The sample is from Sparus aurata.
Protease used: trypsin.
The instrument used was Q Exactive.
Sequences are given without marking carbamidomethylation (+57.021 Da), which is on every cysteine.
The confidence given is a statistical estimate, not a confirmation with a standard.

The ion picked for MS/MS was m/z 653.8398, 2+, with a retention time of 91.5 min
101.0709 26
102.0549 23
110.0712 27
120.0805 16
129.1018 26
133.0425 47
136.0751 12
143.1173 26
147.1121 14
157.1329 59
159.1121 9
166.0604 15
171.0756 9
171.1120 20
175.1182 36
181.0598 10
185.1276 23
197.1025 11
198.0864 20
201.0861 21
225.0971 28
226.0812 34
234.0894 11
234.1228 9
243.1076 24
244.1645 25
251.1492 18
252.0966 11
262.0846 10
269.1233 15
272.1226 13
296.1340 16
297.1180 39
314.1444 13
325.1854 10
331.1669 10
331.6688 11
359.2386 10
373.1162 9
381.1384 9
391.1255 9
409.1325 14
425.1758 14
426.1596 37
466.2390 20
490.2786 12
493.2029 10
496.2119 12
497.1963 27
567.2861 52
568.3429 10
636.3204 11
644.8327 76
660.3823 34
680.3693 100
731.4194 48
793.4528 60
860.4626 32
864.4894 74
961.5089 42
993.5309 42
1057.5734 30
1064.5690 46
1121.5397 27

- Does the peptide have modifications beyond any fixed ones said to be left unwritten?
  Nope.

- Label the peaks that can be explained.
  175.12 y1; 466.24 y4; 567.29 y5; 680.37 y6; 793.45 y7; 864.49 y8; 993.53 y9; 1064.57 y10; 243.11 b2; 314.14 b3; 225.10 b2-18; 226.08 b2-17; 296.13 b3-18; 297.12 b3-17; 425.18 b4-18; 426.16 b4-17; 496.21 b5-18; 497.20 b5-17; 101.07 a1; 644.83 prec-18^2; 157.13 int(AI-28); 185.13 int(AI); 201.09 int(AE); 272.12 int(AEA); 102.05 E immonium; 120.08 F immonium

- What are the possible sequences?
  QNAEAILTSGFR
Assignment confidence: confident, 99%
Not ruled out: none found